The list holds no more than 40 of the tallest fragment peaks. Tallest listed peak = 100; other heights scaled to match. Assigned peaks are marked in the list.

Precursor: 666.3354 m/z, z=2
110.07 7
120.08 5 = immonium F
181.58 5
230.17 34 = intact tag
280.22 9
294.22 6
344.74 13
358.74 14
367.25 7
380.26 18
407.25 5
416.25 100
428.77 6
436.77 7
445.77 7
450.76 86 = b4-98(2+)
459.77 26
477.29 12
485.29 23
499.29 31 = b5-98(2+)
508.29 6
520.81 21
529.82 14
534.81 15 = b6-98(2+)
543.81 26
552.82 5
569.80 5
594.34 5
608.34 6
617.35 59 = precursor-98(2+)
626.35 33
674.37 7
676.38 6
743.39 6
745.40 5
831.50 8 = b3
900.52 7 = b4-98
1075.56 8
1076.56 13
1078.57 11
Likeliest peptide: (tmt)-K(tmt)EDS(ph)PAF
P(correct): 0.99
Next best: none found
Chemical formula: C51[13C]8H93N10[15N]2O20P
Monoisotopic mass: 1330.6576 Da
Mass error: -1.0 ppm
Explained intensity: 36%
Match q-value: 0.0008
From protein: Ribonuclease P/MRP protein subunit RPP1, putative (PF3D7_0621500, C6KT53)
Species: Plasmodium falciparum
Observed mass: 1330.656 Da
Order not fixed by the main ion series: K1-D3, S4-F7

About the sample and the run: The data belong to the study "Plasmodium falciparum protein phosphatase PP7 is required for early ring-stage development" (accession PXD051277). The sample is from Plasmodium falciparum 3D7. Experimental condition: strain: 3D7 DiCre PP7-HA:loxP; material: schizonts (saponin-lysed parasite pellet); medium: RPMI 1640 with Albumax II in human erythrocytes; extract: SMOAC phosphopeptide enrichment, basic reversed-phase fractionation; tmt channels: vehicle (DMSO) vs rapamycin-induced PP7 disruption, 5 each; fraction: fraction 4. Protease for the digest: trypsin. Measured on Orbitrap Eclipse (HCD).